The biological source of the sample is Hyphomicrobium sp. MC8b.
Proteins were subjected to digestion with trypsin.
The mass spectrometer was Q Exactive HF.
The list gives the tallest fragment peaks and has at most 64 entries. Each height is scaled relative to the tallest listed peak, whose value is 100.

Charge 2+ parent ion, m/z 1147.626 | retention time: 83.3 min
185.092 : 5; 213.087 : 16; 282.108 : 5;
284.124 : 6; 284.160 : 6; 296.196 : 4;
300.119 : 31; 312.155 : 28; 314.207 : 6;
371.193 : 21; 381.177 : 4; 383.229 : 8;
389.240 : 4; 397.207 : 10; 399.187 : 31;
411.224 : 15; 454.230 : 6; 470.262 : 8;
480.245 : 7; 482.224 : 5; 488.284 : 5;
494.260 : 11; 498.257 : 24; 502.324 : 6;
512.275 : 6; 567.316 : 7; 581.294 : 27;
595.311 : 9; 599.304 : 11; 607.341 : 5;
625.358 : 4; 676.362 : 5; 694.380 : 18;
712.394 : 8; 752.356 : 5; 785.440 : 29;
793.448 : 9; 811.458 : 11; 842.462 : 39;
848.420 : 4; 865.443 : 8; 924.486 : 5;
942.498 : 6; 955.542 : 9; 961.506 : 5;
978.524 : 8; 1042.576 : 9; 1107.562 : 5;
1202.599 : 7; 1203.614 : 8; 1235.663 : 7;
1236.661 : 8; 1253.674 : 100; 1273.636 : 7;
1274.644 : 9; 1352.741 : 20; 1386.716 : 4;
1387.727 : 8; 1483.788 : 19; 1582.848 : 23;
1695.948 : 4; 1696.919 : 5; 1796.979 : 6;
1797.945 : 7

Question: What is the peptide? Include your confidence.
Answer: SPDVVTIVMVPNSLGPGELIEK
Probability correct: 90%

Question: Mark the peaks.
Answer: b2 = 185.092, internal PD = 213.087, b3-H2O = 282.108, internal PGE = 284.124, internal VTI-H2O = 296.196, b3 = 300.119, internal PDV = 312.155, internal VTI = 314.207, a4 = 371.193, b4-H2O = 381.177, y3 = 389.240, internal PGEL = 397.207, b4 = 399.187, internal PDVV = 411.224, a5 = 470.262, b5-H2O = 480.245, b5 = 498.257, y4 = 502.324, internal PDVVT = 512.275, b6-H2O = 581.294, b6 = 599.304, internal PDVVTI = 625.358, b7-H2O = 694.380, b7 = 712.394, y7 = 785.440, b8-H2O = 793.448, b8 = 811.458, y8 = 842.462, b9-H2O = 924.486, b9 = 942.498, y9 = 955.542, y10 = 1042.576, y12-H2O = 1235.663, y12-H2O iso1 = 1236.661, y12 = 1253.674, y13 = 1352.741, y14 = 1483.788, y15 = 1582.848, y16 = 1695.948, y17 = 1796.979

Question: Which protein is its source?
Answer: Acyl-coenzyme A dehydrogenase (SAMN04488557_4122, A0A1I7NWQ1, Hyphomicrobium facile), residues 237 to 258.

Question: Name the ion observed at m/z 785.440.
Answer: mz=785.440; ion=y7; description=the last 7 residues (PGELIEK), charge 1+